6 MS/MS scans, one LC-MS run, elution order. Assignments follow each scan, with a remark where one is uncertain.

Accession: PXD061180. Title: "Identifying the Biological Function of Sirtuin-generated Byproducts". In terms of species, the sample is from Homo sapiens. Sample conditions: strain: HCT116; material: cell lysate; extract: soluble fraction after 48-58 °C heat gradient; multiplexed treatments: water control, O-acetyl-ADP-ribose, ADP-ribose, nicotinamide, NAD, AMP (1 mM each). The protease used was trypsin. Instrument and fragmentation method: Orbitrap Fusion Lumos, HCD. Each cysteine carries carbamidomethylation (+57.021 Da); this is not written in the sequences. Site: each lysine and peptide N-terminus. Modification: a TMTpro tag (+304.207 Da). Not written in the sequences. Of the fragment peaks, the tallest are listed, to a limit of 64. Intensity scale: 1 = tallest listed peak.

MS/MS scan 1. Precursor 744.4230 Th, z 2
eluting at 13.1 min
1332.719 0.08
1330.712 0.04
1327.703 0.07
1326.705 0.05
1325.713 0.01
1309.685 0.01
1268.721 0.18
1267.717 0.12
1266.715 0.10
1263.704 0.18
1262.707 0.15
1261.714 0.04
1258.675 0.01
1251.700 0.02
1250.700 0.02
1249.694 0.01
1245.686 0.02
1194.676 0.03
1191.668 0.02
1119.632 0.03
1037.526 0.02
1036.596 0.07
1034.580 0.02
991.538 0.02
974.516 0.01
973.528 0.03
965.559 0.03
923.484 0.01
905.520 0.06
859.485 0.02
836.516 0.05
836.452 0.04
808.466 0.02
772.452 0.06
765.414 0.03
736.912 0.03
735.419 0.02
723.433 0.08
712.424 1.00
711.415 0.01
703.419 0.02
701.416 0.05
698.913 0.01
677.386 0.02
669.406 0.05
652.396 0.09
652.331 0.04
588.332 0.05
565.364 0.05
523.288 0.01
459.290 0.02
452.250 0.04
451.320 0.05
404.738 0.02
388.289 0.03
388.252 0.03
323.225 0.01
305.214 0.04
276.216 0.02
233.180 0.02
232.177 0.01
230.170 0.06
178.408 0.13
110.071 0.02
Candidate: M[Oxidation]AELASNK
How sure: 99%
Calculated monoisotopic mass: 1486.8311 Da
Precursor mass error: +0.3 ppm
Share of listed intensity explained: 51%
Source protein: Spectrin beta chain, non-erythrocytic 1 (SPTBN1, Q01082)
Residues: 1320-1327
Matched peaks: intact tag = 305.214, y1 = 451.320, b1 = 452.250, b2-CH4SO = 459.290, b2 = 523.288, y2 = 565.364, b3-CH4SO = 588.332, b3 = 652.331, y3 = 652.396, b4-CH4SO = 701.416, p-CH4SO²⁺ = 712.424, y4 = 723.433, p-H2O²⁺ = 735.419, b4 = 765.414, b5-CH4SO = 772.452, b5 = 836.452, y5 = 836.516, b6-CH4SO = 859.485, b6 = 923.484, y6 = 965.559, b7-CH4SO = 973.528, y7 = 1036.596, b7 = 1037.526

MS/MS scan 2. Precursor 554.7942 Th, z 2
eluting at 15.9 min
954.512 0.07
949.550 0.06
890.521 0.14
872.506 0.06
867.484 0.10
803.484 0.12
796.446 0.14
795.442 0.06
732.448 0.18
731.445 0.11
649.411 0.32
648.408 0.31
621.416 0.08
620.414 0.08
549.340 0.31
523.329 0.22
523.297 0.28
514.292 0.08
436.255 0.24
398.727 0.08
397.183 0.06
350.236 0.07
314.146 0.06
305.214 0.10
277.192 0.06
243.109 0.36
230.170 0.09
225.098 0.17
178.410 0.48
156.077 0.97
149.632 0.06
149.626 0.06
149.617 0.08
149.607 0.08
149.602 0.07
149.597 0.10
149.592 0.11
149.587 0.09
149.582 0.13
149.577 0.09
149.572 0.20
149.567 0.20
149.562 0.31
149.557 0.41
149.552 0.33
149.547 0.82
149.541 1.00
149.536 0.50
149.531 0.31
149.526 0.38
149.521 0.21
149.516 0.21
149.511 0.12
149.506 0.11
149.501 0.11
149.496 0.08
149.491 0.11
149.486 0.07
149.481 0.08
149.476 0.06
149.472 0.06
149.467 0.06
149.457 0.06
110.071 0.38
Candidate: MIVM[Oxidation]ASH
How sure: 99%
Calculated monoisotopic mass: 1107.5741 Da
Precursor mass error: -0.3 ppm
Share of listed intensity explained: 26%
Source protein: T-complex protein 1 subunit theta (CCT8, P50990)
Residues: 85-91
Matched peaks: imm H = 110.071, y1 = 156.077, y2-H2O = 225.098, y2 = 243.109, intact tag = 305.214, y3 = 314.146, y4-CH4SO = 397.183, b1 = 436.255, b2 = 549.340, a3 = 620.414, b3 = 648.408, b4-CH4SO = 731.445, b4 = 795.442

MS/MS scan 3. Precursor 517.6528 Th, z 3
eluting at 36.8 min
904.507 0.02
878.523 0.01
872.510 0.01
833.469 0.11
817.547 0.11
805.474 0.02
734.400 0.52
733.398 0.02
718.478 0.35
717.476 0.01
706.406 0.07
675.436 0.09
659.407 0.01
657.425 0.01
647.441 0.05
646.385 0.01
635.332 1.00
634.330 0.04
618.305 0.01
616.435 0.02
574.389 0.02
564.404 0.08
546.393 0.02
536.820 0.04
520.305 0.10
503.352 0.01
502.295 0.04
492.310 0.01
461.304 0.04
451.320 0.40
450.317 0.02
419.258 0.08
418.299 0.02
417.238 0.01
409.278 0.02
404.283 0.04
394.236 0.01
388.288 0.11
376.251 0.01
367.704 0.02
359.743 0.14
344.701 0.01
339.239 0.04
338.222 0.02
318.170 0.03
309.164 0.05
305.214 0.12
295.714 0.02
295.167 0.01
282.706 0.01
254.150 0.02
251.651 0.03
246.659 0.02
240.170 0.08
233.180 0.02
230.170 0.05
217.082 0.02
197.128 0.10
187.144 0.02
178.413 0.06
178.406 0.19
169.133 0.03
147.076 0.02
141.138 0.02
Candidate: NTDVVAT[Dehydrated]LK
How sure: 90%
Calculated monoisotopic mass: 1549.9325 Da
Precursor mass error: +2.6 ppm
Share of listed intensity explained: 73%
Source protein: Hepatoma-derived growth factor-related protein 2 (HDGFL2, Q7Z4V5)
Residues: 516-524
Matched peaks: internal T[Dehydrated]L-CO = 169.133, internal T[Dehydrated]L = 197.128, internal TD = 217.082, internal VAT[Dehydrated] = 254.150, y2²⁺ = 282.706, intact tag = 305.214, y4²⁺ = 359.743, y5²⁺ = 409.278, b1 = 419.258, y1 = 451.320, a2 = 492.310, b2-H2O = 502.295, b2 = 520.305, y2-H2O = 546.393, y2 = 564.404, b3-NH3 = 618.305, b3 = 635.332, y3 = 647.441, a4 = 706.406, y4 = 718.478, b4 = 734.400, a5 = 805.474, y5 = 817.547, b5 = 833.469, b6 = 904.507

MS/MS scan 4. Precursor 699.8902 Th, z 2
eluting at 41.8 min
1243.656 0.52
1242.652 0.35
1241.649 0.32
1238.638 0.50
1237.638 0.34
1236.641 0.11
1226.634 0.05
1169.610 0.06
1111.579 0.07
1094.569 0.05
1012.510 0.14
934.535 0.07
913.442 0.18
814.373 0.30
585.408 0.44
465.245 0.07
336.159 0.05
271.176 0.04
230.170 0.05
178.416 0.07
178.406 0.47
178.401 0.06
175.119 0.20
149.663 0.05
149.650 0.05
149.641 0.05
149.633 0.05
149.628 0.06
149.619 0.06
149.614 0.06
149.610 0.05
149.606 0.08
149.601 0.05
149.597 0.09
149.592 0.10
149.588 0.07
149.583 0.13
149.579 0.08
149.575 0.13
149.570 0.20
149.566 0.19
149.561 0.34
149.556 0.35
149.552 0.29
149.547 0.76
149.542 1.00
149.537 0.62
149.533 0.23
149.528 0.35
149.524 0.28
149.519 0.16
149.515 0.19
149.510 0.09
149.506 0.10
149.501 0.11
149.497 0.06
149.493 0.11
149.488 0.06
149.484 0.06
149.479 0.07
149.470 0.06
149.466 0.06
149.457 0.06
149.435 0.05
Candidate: CYADVVVLR
How sure: 80%
Matched peaks: y1 = 175.119, y2-NH3 = 271.176, b1 = 465.245, y5 = 585.408, b4 = 814.373, b5 = 913.442, y8 = 934.535, b6 = 1012.510, b7 = 1111.579

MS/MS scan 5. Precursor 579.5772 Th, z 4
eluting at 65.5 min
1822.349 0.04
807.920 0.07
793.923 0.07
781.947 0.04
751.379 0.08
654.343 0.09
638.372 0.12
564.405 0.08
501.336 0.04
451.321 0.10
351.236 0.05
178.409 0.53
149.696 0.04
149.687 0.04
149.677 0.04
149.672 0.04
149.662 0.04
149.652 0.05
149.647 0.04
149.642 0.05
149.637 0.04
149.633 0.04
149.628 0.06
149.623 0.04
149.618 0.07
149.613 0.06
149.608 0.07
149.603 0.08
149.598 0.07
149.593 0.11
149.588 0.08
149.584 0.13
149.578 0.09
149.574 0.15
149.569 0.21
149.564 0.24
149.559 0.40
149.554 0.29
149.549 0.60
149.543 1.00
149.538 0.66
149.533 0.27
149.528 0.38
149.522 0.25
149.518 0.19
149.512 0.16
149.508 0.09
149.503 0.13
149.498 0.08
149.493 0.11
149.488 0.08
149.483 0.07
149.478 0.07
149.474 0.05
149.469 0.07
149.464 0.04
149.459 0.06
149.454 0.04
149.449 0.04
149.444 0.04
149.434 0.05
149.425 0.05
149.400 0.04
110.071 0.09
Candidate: DYAVSTVPVADGLHLK + a sodium ion in place of a proton (+21.982 Da) (site open)
How sure: 40%
Matched peaks: imm H = 110.071, y3²⁺ = 351.236, y1 = 451.321, y2 = 564.405, y9²⁺ = 638.372, b3 = 654.343, y12²⁺ = 781.947

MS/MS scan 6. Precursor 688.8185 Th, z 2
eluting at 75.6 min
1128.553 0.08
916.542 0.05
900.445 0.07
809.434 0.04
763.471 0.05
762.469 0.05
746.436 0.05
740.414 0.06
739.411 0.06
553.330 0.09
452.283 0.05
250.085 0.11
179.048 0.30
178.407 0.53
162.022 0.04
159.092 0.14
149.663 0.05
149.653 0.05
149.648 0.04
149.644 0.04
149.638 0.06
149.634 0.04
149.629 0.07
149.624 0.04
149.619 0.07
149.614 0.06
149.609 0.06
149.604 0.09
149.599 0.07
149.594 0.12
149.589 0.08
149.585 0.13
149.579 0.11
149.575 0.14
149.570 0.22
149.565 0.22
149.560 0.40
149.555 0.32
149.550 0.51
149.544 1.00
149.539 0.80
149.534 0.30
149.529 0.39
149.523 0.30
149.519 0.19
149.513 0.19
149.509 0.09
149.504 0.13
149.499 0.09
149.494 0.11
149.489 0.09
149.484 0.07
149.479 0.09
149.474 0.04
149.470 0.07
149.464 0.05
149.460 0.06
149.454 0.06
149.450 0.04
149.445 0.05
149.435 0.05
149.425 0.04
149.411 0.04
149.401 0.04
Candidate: FTWCLDAC
How sure: 35%
Matched peaks: imm W = 159.092, y1 = 179.048, y2 = 250.085, b1 = 452.283, b2 = 553.330, b3 = 739.411